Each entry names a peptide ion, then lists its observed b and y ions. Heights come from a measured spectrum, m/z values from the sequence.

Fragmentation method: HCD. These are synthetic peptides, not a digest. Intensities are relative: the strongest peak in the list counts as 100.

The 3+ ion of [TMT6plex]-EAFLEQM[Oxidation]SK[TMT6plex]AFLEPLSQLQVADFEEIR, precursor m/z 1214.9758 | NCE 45
175.119 : 52 [y1]; 288.203 : 57 [y2]; 359.213 : 80 [b1]; 417.246 : 19 [y3]; 430.250 : 84 [b2]; 440.214 : 2 [y7²⁺]
546.288 : 8 [y4]; 577.318 : 93 [b3]; 610.320 : 2 [y10²⁺]; 690.402 : 50 [b4]; 693.357 : 100 [y5]; 769.918 : 3 [b9²⁺]
805.437 : 4 [b10²⁺]; 808.384 : 11 [y6]; 819.445 : 59 [b5]; 878.971 : 2 [b11²⁺]; 879.421 : 17 [y7]; 947.504 : 30 [b6]
978.489 : 14 [y8]; 1000.034 : 4 [b13²⁺]; 1106.548 : 8 [y9]; 1219.632 : 8 [y10]; 1347.690 : 4 [y11]; 1348.712 : 2 [y21²⁺]
1434.722 : 8 [y12]; 1547.806 : 2 [y13]; 1644.859 : 14 [y14]; 1773.902 : 3 [y15]

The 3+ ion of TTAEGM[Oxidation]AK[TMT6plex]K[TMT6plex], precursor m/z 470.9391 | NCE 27
203.103 : 20 [b2]; 274.140 : 3 [b3]; 367.270 : 8 [y2²⁺]; 376.276 : 6 [y1]; 402.789 : 14 [y3²⁺]; 403.182 : 4 [b4]
476.307 : 8 [y4²⁺]; 504.817 : 64 [y5²⁺]; 569.339 : 46 [y6²⁺]; 604.857 : 100 [y7²⁺]; 655.381 : 5 [y8²⁺]

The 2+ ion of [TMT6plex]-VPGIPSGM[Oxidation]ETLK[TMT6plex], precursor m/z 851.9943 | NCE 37
329.239 : 100 [b1]; 376.276 : 27 [y1]; 426.291 : 2 [b2]; 483.313 : 22 [b3]; 489.360 : 14 [y2]; 554.299 : 14 [y8²⁺]
590.407 : 16 [y3]; 596.397 : 28 [b4]; 687.879 : 5 [y11²⁺]; 719.450 : 9 [y4]; 780.482 : 1 [b6]; 923.507 : 2 [y6]
1010.539 : 2 [y7]; 1107.592 : 12 [y8]; 1374.750 : 9 [y11]

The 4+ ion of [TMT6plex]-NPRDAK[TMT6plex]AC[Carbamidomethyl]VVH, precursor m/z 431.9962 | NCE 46
156.077 : 100 [y1]; 255.145 : 5 [y2]; 299.187 : 6 [b3²⁺]; 344.213 : 30 [b1]; 356.701 : 13 [b4²⁺]; 380.901 : 10 [b6³⁺]
392.219 : 2 [b5²⁺]; 404.580 : 9 [b7³⁺]; 441.266 : 1 [b2]; 457.924 : 8 [b8³⁺]; 490.947 : 1 [b9³⁺]; 570.848 : 2 [b6²⁺]
597.367 : 2 [b3]; 606.367 : 2 [b7²⁺]; 642.856 : 2 [y9²⁺]; 686.382 : 2 [b8²⁺]; 712.394 : 2 [b4]; 783.431 : 4 [b5]
1128.603 : 1 [y8]

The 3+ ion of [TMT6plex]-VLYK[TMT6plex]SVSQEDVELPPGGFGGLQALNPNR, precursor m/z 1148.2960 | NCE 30
175.119 : 2 [y1]; 329.239 : 3 [b1]; 386.215 : 6 [y3]; 442.323 : 2 [b2]; 481.826 : 2 [b4²⁺]; 500.258 : 4 [y4]
525.342 : 1 [b5²⁺]; 574.876 : 4 [b6²⁺]; 605.386 : 1 [b3]; 613.342 : 2 [y5]; 618.392 : 2 [b7²⁺]; 682.421 : 4 [b8²⁺]
684.379 : 2 [y6]; 699.368 : 6 [y14²⁺]; 746.942 : 6 [b9²⁺]; 747.894 : 100 [y15²⁺]; 804.456 : 37 [b10²⁺]; 812.437 : 2 [y7]
853.990 : 19 [b11²⁺]; 918.511 : 94 [b12²⁺]; 925.521 : 1 [y8]; 962.644 : 2 [b4]; 975.053 : 87 [b13²⁺]; 982.543 : 2 [y9]
1023.580 : 5 [b14²⁺]; 1039.564 : 5 [y10]; 1186.633 : 2 [y11]; 1243.654 : 3 [y12]; 1300.676 : 5 [y13]; 1397.728 : 17 [y14]
1492.878 : 1 [b9]; 1494.781 : 54 [y15]; 1607.865 : 5 [y16]; 1736.908 : 2 [y17]; 1836.016 : 5 [b12]; 1949.100 : 7 [b13]

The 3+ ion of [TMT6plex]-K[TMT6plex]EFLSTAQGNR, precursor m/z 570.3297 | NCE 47
175.119 : 96 [y1]; 294.218 : 20 [b1²⁺]; 346.183 : 15 [y3]; 358.739 : 100 [b2²⁺]; 432.273 : 55 [b3²⁺]; 474.242 : 16 [y4]
488.815 : 40 [b4²⁺]; 532.331 : 49 [b5²⁺]; 545.279 : 17 [y5]; 582.855 : 35 [b6²⁺]; 618.374 : 12 [b7²⁺]; 646.327 : 19 [y6]
716.471 : 10 [b2]; 733.359 : 26 [y7]; 846.443 : 16 [y8]; 993.511 : 13 [y9]

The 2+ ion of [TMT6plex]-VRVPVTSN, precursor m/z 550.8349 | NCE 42
133.061 : 100 [y1]; 220.093 : 61 [y2]; 321.140 : 19 [y3]; 329.239 : 29 [b1]; 341.234 : 42 [b4²⁺]; 390.768 : 58 [b5²⁺]
441.292 : 45 [b6²⁺]; 484.808 : 39 [b7²⁺]; 485.340 : 39 [b2]; 517.262 : 23 [y5]; 584.408 : 13 [b3]; 681.461 : 13 [b4]
772.431 : 10 [y7]; 780.529 : 23 [b5]